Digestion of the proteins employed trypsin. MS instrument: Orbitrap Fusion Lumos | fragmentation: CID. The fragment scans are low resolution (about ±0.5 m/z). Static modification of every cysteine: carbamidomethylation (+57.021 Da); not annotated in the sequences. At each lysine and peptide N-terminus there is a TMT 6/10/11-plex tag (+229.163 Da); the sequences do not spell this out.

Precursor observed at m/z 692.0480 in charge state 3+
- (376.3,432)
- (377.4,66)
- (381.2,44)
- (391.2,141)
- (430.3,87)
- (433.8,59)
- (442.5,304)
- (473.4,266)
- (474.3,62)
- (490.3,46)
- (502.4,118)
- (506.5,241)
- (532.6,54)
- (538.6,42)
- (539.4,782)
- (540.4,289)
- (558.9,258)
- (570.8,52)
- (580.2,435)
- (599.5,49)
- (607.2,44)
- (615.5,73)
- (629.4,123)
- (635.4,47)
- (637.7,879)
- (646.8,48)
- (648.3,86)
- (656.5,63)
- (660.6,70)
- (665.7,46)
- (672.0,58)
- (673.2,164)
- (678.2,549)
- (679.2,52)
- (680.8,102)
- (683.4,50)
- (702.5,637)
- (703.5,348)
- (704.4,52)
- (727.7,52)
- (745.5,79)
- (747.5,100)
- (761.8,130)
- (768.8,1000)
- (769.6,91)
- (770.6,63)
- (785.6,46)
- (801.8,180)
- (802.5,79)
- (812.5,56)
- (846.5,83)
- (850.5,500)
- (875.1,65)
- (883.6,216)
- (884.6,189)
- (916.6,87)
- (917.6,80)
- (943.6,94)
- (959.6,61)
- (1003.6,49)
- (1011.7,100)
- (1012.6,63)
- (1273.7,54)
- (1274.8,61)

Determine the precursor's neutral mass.
Neutral mass: 2073.122 Da; formula: (m/z − 1.00728) × 3.

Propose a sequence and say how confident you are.
SLPENIQFDVYYK
Conf.: 0.99

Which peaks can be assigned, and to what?
- y1, 376.3
- y1 iso1, 377.4
- b2, 430.3
- b6²⁺, 442.5
- b7²⁺, 506.5
- y6²⁺, 532.6
- y2, 539.4
- y2 iso1, 540.4
- b8²⁺, 580.2
- b9²⁺, 637.7
- b4, 656.5
- b10-H2O²⁺, 678.2
- y3, 702.5
- y3 iso1, 703.5
- b11²⁺, 768.8
- b6, 883.6
- y5, 916.6
- b7, 1011.7
- b7 iso1, 1012.6
- b9, 1273.7

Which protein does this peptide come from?
Amyloid protein-binding protein 2 (APPBP2, Q92624), residues 34 to 46.

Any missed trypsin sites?
No site was missed.

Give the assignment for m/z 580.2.
The ion b8²⁺ gives the peak at m/z 580.2; it corresponds to the first 8 residues (SLPENIQF), charge 2+.

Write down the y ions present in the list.
y1, y2, y3, y5 and y6.